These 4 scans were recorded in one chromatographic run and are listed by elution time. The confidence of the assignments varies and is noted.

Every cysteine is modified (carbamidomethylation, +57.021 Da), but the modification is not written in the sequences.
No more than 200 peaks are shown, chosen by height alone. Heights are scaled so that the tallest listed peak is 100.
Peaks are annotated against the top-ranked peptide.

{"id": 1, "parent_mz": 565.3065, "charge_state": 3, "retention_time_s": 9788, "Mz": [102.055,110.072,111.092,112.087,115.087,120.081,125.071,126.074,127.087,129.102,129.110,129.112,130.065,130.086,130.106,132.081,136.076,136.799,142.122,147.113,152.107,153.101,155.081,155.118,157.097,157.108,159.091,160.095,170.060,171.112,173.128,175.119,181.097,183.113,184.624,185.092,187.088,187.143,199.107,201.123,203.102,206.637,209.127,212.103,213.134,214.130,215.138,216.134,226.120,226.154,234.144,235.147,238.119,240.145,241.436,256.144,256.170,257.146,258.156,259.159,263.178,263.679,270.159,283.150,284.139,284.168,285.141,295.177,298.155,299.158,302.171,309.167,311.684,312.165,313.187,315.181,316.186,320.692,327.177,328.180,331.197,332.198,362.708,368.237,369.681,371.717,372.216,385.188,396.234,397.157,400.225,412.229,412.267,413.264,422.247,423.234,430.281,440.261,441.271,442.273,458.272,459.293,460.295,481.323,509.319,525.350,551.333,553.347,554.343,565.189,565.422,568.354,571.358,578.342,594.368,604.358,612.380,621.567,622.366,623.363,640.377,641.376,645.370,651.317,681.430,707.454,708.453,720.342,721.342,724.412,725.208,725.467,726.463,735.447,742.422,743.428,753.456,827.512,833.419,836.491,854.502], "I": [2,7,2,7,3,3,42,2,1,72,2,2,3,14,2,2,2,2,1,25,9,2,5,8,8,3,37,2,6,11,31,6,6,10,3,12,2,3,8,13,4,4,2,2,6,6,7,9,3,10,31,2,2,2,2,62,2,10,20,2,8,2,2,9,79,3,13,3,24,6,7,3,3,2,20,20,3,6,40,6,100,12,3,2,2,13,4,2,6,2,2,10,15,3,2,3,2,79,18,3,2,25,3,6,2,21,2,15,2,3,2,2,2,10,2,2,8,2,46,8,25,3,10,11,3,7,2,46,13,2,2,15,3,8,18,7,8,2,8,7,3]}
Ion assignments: imm. R-NH3 (112.087) | y1-H2O+ (129.102) | a1+ (129.112) | y1-NH3+ (130.086) | y1+ (147.113) | y3-H2O++ (157.097) | imm. W (159.091) | imm. W iso1 (160.095) | int(TP-CO) (171.112) | int(IS-CO) (173.128) | int(TP-H2O) (181.097) | int(IS-H2O) (183.113) | int(PS) (185.092) | int(LT-CO) (187.143) | int(TP) (199.107) | int(IS) (201.123) | int(LT) (215.138) | y2-H2O+ (216.134) | int(KP) (226.154) | y2+ (234.144) | y2+ iso1 (235.147) | b2-H2O+ (240.145) | int(PW-CO) (256.144) | int(PW-CO) iso1 (257.146) | b2+ (258.156) | b2+ iso1 (259.159) | int(PW) (284.139) | int(PW) iso1 (285.141) | int(SLT) (302.171) | y3-H2O+ (313.187) | int(WK) (315.181) | int(WK) iso1 (316.186) | b6-H3PO4++ (320.692) | b3-H3PO4+ (327.177) | b3-H3PO4+ iso1 (328.180) | y3+ (331.197) | y3+ iso1 (332.198) | y6-H2O++ (362.708) | b6++ (369.681) | y6++ (371.717) | y6++ iso1 (372.216) | int(TPW) (385.188) | a3+ (397.157) | b4-H3PO4+ (440.261) | y4+ (459.293) | y4+ iso1 (460.295) | b5-H3PO4+ (553.347) | b6-H3PO4+ (640.377) | b6-H3PO4+ iso1 (641.376) | y5+ (645.370) | b5+ (651.317) | b6-H2O+ (720.342) | b6-H2O+ iso1 (721.342) | y6-H2O+ (724.412) | y6+ (742.422) | y6+ iso1 (743.428) | b7-H3PO4+ (753.456) | b7-H2O+ (833.419) | b8-H3PO4+ (854.502)
Candidate sequences:
1. RTS[Phospho]IISLTPWKPSK (probable)

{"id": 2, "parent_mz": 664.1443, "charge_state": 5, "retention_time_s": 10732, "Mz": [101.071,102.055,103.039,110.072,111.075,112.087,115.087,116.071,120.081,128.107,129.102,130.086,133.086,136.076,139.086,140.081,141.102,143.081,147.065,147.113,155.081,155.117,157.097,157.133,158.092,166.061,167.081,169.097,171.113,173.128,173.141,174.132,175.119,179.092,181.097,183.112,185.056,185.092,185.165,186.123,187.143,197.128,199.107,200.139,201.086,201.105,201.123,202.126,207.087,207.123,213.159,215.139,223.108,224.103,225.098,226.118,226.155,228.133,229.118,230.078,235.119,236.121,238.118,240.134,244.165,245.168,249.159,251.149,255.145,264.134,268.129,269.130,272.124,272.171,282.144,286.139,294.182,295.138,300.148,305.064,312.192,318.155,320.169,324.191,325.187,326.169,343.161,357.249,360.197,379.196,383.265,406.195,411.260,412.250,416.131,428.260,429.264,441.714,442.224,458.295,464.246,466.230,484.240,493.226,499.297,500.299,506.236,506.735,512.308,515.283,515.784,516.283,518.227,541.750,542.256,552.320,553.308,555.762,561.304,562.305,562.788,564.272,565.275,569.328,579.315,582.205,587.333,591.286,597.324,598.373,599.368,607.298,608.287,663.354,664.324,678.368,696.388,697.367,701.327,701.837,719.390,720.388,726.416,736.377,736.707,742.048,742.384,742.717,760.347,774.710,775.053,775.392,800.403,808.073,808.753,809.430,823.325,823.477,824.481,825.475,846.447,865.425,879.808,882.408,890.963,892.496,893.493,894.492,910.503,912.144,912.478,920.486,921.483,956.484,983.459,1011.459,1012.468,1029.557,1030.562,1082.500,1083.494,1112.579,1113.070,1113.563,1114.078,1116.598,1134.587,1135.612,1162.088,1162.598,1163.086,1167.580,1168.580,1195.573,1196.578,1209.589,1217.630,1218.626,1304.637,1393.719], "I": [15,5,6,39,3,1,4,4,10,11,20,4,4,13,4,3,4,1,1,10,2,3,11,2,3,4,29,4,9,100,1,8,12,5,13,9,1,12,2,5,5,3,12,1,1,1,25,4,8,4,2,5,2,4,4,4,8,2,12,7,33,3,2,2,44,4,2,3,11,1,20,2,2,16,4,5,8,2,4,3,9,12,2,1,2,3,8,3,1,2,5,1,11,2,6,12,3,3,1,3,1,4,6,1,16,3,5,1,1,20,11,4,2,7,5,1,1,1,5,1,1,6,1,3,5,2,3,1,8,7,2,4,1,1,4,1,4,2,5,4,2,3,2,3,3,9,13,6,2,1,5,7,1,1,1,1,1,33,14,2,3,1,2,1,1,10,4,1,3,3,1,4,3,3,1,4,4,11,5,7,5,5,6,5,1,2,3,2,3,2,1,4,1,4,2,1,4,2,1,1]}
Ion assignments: imm. Q (101.071) | imm. E (102.055) | imm. H (110.072) | imm. H iso1 (111.075) | imm. R-NH3 (112.087) | imm. F (120.081) | y1-NH3+ (158.092) | a2+ (173.128) | a2+ iso1 (174.132) | y1+ (175.119) | b2-H2O+ (183.112) | y3++ (186.123) | b2+ (201.123) | b2+ iso1 (202.126) | int(VAG) (228.133) | y2-NH3+ (255.145) | int(PST-H2O) (268.129) | int(PST-H2O) iso1 (269.130) | int(AEA) (272.124) | y2+ (272.171) | int(PST) (286.139) | int(PTL-H2O) (294.182) | int(PTL) (312.192) | int(PQV) (325.187) | int(PTLV) (411.260) | y4+ (428.260) | y4+ iso1 (429.264) | int(PSTPT) (484.240) | y5+ (499.297) | y5+ iso1 (500.299) | y10-H3PO4++ (515.283) | y10-H3PO4++ iso1 (515.784) | y10-H3PO4++ iso2 (516.283) | y10-NH3++ (555.762) | y10++ (564.272) | int(PSTPTL) (597.324) | y6+ (598.373) | int(PHRTD) (607.298) | y21+++ (774.710) | y16-H3PO4++ (809.430) | y8+ (823.477) | y8+ iso1 (824.481) | y9-H3PO4+ (892.496) | y9-H3PO4+ iso1 (893.493) | y9-H3PO4+ iso2 (894.492) | y10-H3PO4+ (1029.557) | y10-H3PO4+ iso1 (1030.562) | y21-H3PO4++ (1112.579)
Candidate sequences:
1. TVPSTPTLVVPHRTDGFAEAIHS[Phospho]PQVAGVPR (probable)

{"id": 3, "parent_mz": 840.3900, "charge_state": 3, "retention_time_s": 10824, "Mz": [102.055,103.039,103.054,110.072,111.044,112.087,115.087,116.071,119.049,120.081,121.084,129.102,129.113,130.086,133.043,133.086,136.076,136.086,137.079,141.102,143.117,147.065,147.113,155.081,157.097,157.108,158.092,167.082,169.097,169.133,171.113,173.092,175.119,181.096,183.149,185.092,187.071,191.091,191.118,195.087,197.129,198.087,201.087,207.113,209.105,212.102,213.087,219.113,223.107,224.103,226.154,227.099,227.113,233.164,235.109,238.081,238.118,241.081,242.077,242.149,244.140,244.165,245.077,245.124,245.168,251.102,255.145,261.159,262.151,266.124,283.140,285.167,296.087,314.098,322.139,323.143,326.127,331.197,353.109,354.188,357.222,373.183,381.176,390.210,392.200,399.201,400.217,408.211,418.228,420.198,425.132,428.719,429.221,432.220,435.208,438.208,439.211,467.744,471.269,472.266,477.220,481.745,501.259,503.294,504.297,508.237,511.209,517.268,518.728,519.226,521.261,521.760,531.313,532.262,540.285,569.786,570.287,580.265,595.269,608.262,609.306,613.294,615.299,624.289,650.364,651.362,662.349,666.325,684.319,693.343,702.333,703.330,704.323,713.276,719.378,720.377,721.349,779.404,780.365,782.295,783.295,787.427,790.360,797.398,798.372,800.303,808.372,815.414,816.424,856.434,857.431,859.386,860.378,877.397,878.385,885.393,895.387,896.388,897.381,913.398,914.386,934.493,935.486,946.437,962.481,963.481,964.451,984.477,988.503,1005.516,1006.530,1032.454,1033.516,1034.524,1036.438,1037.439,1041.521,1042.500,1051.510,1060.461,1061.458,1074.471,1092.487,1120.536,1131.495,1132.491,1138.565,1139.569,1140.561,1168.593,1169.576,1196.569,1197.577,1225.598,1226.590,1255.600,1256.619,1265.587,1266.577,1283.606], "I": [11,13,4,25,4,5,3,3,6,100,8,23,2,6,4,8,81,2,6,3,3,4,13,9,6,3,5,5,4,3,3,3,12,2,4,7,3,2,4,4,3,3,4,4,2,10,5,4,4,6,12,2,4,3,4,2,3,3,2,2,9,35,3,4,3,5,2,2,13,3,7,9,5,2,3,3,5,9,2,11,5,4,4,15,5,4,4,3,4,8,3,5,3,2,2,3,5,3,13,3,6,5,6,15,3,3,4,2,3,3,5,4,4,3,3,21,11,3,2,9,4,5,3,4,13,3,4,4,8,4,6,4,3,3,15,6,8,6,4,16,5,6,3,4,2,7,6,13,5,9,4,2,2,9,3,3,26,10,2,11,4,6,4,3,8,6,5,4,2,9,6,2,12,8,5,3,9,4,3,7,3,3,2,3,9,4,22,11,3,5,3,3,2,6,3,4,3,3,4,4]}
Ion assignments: imm. H (110.072) | imm. R-NH3 (112.087) | imm. F (120.081) | imm. F iso1 (121.084) | y1-H2O+ (129.102) | a1+ (129.113) | y1-NH3+ (130.086) | imm. Y (136.076) | imm. Y iso1 (137.079) | y1+ (147.113) | int(PG) (155.081) | y3-H2O++ (157.097) | int(SP-H2O) (167.082) | int(SP) (185.092) | int(FA-CO) (191.118) | int(HG) (195.087) | int(AY-CO) (207.113) | int(AH) (209.105) | int(PGG) (212.102) | int(FA) (219.113) | int(YS-CO) (223.107) | y2-H2O+ (226.154) | int(LF-CO) (233.164) | int(AY) (235.109) | y2+ (244.165) | y2+ iso1 (245.168) | int(YS) (251.102) | int(LF) (261.159) | int(GAH) (266.124) | int(PGGA) (283.140) | b2+ (285.167) | int(AYS) (322.139) | int(GGAH) (323.143) | int(HGM) (326.127) | y3+ (331.197) | b3-H3PO4+ (354.188) | y4-H2O+ (400.217) | b8-H3PO4++ (408.211) | y4+ (418.228) | int(PGGAH) (420.198) | y8++ (428.719) | y8++ iso1 (429.221) | int(HGML) (439.211) | int(PGGAHG) (477.220) | b9-H3PO4++ (481.745) | b4-H3PO4+ (501.259) | b10-H3PO4++ (517.268) | y11++ (521.261) | y11++ iso1 (521.760) | y5+ (531.313) | y12++ (569.786) | y12++ iso1 (570.287) | b6-H3PO4+ (615.299) | y6+ (662.349) | b7-H3PO4+ (702.333) | b7-H3PO4+ iso1 (703.330) | b6+ (713.276) | y7+ (719.378) | y7+ iso1 (720.377) | y15-H2O++ (721.349) | b7-H2O+ (782.295) | b7-H2O+ iso1 (783.295) | b7+ (800.303) | b8-H3PO4+ (815.414) | b8-H3PO4+ iso1 (816.424) | y8+ (856.434) | y8+ iso1 (857.431) | a8+ (885.393) | b8-H2O+ (895.387) | b8-H2O+ iso1 (896.388) | b8+ (913.398) | b9-H3PO4+ (962.481) | b9-H3PO4+ iso1 (963.481) | b10-H3PO4+ (1033.516) | b10-H3PO4+ iso1 (1034.524) | y11+ (1041.521) | b9+ (1060.461) | b9+ iso1 (1061.458) | b10+ (1131.495) | b10+ iso1 (1132.491) | y12+ (1138.565) | y12+ iso1 (1139.569) | y13+ (1225.598) | b12-H3PO4+ (1283.606)
Candidate sequences:
1. RQS[Phospho]FGGSLFAYSPGGAHGMLSSPK (confident)

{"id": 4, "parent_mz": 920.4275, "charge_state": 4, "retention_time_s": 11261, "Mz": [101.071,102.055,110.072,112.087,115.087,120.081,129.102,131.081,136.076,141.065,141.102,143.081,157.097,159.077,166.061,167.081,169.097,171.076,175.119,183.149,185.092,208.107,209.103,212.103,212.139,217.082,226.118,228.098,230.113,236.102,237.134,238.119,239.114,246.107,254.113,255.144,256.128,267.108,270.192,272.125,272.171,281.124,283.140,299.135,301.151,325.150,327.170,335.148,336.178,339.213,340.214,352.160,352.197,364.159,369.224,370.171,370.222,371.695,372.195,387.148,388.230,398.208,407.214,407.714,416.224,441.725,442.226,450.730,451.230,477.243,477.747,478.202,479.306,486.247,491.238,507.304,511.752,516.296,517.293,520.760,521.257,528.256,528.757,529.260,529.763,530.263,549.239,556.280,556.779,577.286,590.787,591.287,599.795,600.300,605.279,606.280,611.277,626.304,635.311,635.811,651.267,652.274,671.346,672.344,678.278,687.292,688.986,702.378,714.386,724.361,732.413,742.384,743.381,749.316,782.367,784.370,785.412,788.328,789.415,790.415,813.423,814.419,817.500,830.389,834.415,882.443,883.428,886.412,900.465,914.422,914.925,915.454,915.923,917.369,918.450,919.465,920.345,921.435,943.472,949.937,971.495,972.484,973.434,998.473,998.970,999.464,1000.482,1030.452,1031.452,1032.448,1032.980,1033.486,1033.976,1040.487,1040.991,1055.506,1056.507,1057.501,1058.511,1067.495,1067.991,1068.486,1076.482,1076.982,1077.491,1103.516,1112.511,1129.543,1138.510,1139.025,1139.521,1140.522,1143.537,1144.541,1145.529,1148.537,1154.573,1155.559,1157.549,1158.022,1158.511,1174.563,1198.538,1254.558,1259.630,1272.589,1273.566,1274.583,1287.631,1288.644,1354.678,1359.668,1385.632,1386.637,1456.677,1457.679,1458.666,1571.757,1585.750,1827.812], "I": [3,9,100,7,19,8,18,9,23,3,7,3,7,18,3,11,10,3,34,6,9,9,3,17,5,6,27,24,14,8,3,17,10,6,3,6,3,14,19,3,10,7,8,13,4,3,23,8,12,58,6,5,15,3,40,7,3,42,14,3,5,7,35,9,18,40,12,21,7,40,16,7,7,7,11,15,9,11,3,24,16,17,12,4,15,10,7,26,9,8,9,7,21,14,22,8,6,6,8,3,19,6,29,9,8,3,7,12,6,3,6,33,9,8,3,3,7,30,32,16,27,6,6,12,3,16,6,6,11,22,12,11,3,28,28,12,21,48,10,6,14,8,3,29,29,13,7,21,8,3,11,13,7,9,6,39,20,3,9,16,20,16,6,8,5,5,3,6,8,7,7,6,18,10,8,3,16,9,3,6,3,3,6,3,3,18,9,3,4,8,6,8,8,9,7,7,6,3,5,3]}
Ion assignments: imm. E (102.055) | imm. H (110.072) | imm. R-NH3 (112.087) | int(AA-CO) (115.087) | int(GV-CO) (129.102) | int(SA-CO) (131.081) | int(SA-H2O) (141.065) | int(AP-CO) (141.102) | int(AA) (143.081) | int(GV) (157.097) | int(SA) (159.077) | int(PS-H2O) (167.081) | int(AP) (169.097) | y1+ (175.119) | int(PS) (185.092) | int(SAA-H2O) (212.103) | int(PAG) (226.118) | int(SAS-H2O) (228.098) | int(SAA) (230.113) | int(APS-H2O) (238.119) | int(EH-CO) (239.114) | int(SAS) (246.107) | int(SSP-H2O) (254.113) | int(APS) (256.128) | int(EH) (267.108) | int(SSP) (272.125) | int(PAGG) (283.140) | int(SAAA) (301.151) | b7-H2O++ (327.170) | y2+ (335.148) | b7++ (336.178) | b8++ (371.695) | b8++ iso1 (372.195) | a4+ (388.230) | b9++ (407.214) | b9++ iso1 (407.714) | b4+ (416.224) | b10-H2O++ (441.725) | b10-H2O++ iso1 (442.226) | b10++ (450.730) | b10++ iso1 (451.230) | b11-H2O++ (477.243) | b11-H2O++ iso1 (477.747) | b11++ (486.247) | y4+ (491.238) | b12-H2O++ (520.760) | b12-H2O++ iso1 (521.257) | b12++ (529.763) | b12++ iso1 (530.263) | b13-H2O++ (556.280) | b13-H2O++ iso1 (556.779) | b14-H3PO4++ (599.795) | b14-H3PO4++ iso1 (600.300) | b15-H3PO4++ (635.311) | b15-H3PO4++ iso1 (635.811) | y5+ (651.267) | y5+ iso1 (652.274) | b7+ (671.346) | b7+ iso1 (672.344) | a8+ (714.386) | b8+ (742.384) | b8+ iso1 (743.381) | y13-H2O++ (784.370) | y6+ (788.328) | b9+ (813.423) | b9+ iso1 (814.419) | b10-H2O+ (882.443) | b10-NH3+ (883.428) | y17++ (914.422) | y17++ iso1 (914.925) | y7+ (917.369) | y18++ (949.937) | b11+ (971.495) | y19++ (998.473) | y19++ iso1 (998.970) | y19++ iso2 (999.464) | y8+ (1030.452) | y8+ iso1 (1031.452) | y8+ iso2 (1032.448) | y20-H2O++ (1032.980) | y20-H2O++ iso1 (1033.486) | b12+ (1058.511) | b27-H2O++ (1138.510) | y9+ (1143.537) | y9+ iso1 (1144.541) | y10-H2O+ (1254.558) | y10+ (1272.589) | y13+ (1585.750)
Candidate sequences:
1. RSTAPSAAASASAS[Phospho]AAASSPAGGGAEALELLEHCGVCR (possible)
2. RSTAPSAAASAS[Phospho]ASAAASSPAGGGAEALELLEHCGVCR (unlikely)
3. RSTAPSAAASASASAAASS[Phospho]PAGGGAEALELLEHCGVCR (unlikely)
Positional isomers that this scan does not fully resolve.

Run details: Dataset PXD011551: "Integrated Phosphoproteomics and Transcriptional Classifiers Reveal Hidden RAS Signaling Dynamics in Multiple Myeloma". Sample: Homo sapiens. Phosphoproteomics of human multiple myeloma cell lines to study RAS-related signaling. Here two lines, MM.1S and AMO-1, are profiled in three biological replicates each, label-free. The sample: health: multiple myeloma; strain: MM.1S; extract: phosphopeptide enrichment (Fe3+-IMAC). Digest: trypsin. Acquired on Q Exactive Plus with HCD.